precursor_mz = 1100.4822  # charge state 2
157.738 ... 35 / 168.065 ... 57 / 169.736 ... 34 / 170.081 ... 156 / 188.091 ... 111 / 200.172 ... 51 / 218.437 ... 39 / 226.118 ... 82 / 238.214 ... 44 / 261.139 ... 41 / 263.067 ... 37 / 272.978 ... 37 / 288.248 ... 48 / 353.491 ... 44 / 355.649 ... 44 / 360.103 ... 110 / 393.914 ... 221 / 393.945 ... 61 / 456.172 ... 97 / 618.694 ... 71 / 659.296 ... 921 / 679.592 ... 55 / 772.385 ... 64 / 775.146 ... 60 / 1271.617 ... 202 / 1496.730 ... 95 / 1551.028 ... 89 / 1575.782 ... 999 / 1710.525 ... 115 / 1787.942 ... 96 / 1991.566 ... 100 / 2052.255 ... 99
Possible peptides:
* (ac)-SDDEQSPQPSPAFIPNEDGK (very likely, 90%)
Modifications: acetylation on the N-terminus
Monoisotopic mass: 2198.9604 Da
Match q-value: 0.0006
Species: Schistosoma mansoni
Peak identities: {"b3": 360.103, "internal PNED": 456.172, "y6": 659.296, "y7": 772.385, "y12": 1271.617, "y14": 1496.730}

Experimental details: Origin (species): Schistosoma mansoni. Conditions of this sample: material: esophageal fragment of adult worm; time: adult, 45 days after mouse infection. Digested with trypsin. Spectra were acquired on Q Exactive HF.